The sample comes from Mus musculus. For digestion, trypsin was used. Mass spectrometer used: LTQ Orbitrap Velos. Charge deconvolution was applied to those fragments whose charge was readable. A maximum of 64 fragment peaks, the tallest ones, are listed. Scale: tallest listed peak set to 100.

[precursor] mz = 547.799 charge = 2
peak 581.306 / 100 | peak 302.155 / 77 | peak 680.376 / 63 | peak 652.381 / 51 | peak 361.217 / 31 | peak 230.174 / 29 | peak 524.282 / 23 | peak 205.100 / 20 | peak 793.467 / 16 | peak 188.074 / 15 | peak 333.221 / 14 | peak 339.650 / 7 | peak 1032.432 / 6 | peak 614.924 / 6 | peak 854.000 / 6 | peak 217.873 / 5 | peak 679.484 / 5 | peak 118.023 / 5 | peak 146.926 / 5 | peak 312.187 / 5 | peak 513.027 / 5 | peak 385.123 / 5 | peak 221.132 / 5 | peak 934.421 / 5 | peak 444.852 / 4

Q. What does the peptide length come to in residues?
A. It contains 7 residues.

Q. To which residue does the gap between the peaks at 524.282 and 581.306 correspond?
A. The residue matching the gap of 57.024 is glycine (G), residue mass 57.021.

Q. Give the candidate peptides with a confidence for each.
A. [TMT6plex]-MYGVLPW - 0.99

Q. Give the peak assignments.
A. 205.100 y1, 302.155 y2, 361.217 b1, 524.282 b2, 581.306 b3, 680.376 b4, 793.467 b5, 333.221 a1, 652.381 a4, 230.174 tag ion

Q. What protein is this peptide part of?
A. Myelin proteolipid protein (Plp1, P60202), residues 206 to 212.